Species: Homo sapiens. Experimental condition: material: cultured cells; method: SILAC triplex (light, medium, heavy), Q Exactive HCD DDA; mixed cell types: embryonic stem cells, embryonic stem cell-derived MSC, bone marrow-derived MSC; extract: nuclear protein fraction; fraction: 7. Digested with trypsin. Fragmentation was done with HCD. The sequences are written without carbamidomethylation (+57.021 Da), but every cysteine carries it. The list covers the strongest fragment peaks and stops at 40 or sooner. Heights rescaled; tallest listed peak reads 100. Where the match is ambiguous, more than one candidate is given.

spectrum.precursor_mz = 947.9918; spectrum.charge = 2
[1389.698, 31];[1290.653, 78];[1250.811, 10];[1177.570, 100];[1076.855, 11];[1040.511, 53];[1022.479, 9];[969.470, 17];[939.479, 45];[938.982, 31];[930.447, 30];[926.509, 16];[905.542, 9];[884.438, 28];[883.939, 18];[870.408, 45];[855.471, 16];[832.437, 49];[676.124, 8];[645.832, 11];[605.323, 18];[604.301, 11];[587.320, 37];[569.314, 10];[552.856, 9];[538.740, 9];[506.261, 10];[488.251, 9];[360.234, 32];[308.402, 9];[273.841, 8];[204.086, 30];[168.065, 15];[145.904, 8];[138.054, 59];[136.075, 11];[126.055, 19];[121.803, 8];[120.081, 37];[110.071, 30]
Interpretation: GTFSLVIHAVHEEDRGK, probability 99%
PTMs: none
Elemental formula: C83H131N25O26
Share of listed intensity explained: 60%
Bond coverage: 8 of 16
From protein: Myosin light chain kinase, smooth muscle (MYLK, Q15746)
Protein positions: 87-103
Protein's organism: Homo sapiens
Neutral mass: 1893.969 Da
Order not fixed by the main ion series: G1-L5, H11-E12, E13-D14, R15-K17
Assignments: 1177.570 (y10), 1290.653 (y11), 1040.511 (y9), 870.408 (y7), 939.479 (prec-NH3^2), 120.081 (F immonium), 587.320 (b6-H2O), 360.234 (y3), 938.982 (prec-H2O^2), 110.071 (H immonium), 605.323 (b6), 969.470 (y8), 926.509 (b9), 855.471 (b8), 604.301 (y5), 645.832 (y11^2), 506.261 (b5), 488.251 (b5-H2O)